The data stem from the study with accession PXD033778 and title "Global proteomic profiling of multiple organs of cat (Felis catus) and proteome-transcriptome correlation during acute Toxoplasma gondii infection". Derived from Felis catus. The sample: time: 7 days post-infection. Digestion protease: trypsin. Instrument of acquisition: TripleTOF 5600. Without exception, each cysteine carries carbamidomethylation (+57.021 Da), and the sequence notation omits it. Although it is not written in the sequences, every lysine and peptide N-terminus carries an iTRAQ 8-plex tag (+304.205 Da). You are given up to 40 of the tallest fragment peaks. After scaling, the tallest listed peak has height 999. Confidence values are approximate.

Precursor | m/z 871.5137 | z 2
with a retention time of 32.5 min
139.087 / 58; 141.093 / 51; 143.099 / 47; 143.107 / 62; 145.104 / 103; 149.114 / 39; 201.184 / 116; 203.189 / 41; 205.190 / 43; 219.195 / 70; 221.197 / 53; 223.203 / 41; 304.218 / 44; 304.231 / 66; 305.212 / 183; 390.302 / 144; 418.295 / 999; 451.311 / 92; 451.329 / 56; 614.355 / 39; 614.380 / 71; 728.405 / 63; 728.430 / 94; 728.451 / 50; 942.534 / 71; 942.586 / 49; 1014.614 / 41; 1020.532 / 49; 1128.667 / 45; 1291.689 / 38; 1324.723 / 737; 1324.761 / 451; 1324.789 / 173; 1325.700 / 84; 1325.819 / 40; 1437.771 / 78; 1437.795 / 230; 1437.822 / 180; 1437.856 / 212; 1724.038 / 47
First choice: LPEGVTINYK
Estimated probability: 99%
PTMs: only the fixed ones
Calculated mass: 1741.0235 Da
Error: -6.1 ppm
Matched intensity: 48%
From protein: Integrin beta (ITGB1, A0ABI7ZPC2)
Protein positions: 389-398
Observed mass: 1741.013 Da
Order taken from the database: E3-I7
Identified fragments: y1 (451.311), y2 (614.380), y3 (728.430), y8²⁺ (614.355), y9 (1324.723), b1 (418.295), b7 (1014.614), b8 (1128.667), a1 (390.302), whole tag (305.212)